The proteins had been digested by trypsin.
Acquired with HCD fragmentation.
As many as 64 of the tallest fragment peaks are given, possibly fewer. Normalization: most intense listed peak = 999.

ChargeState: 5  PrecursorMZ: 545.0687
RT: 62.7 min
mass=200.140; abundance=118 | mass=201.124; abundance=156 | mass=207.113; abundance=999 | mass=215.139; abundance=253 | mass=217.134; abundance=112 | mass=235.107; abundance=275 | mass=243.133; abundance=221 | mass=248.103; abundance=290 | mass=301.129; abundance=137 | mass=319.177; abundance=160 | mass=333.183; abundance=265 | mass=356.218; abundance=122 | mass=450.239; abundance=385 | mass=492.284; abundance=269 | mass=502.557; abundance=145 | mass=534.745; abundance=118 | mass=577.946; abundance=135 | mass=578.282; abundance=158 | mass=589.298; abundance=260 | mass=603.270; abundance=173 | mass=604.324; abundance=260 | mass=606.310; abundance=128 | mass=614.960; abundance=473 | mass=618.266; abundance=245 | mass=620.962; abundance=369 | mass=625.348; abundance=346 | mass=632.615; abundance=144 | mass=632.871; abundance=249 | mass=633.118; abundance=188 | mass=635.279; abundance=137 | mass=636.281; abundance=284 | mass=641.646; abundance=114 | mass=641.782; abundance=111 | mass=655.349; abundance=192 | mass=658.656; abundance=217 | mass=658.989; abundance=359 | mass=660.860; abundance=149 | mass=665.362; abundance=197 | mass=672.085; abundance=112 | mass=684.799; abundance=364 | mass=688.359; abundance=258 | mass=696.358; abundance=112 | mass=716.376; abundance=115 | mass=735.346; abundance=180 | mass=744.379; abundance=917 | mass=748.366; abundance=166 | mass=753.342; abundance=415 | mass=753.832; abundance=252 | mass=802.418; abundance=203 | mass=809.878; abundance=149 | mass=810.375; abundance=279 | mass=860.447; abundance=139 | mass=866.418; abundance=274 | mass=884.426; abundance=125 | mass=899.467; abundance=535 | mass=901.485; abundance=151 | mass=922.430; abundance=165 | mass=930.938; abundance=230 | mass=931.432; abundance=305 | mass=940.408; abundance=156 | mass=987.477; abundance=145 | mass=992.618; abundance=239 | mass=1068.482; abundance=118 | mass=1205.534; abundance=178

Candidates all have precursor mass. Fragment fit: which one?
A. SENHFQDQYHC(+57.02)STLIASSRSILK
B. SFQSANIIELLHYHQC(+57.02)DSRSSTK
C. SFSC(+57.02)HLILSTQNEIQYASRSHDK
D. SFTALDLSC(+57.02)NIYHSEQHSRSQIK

B, which is SFQSANIIELLHYHQC(+57.02)DSRSSTK. Matches among the b and y ions: 0 for A, 21 for B, 1 for C and 3 for D.

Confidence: secure, 99%
Fragment matches: {"207.113": "a2", "235.107": "b2", "333.183": "y6(2+)", "356.218": "int(IIE)", "502.557": "y12(3+)", "534.745": "y9(2+)", "577.946": "y14(3+)", "578.282": "y14(3+) 13C", "603.270": "y10(2+)", "620.962": "y15(3+)", "635.279": "b6", "658.656": "y16(3+)", "658.989": "y16(3+) 13C", "665.362": "y6", "684.799": "y11(2+)", "696.358": "y17(3+)", "748.366": "b7", "753.342": "y12(2+)", "809.878": "y13(2+)", "810.375": "y13(2+) 13C", "866.418": "y14(2+)", "922.430": "y15-NH3(2+)", "930.938": "y15(2+)", "931.432": "y15(2+) 13C", "940.408": "y8", "987.477": "y16(2+)", "1068.482": "y9", "1205.534": "y10"}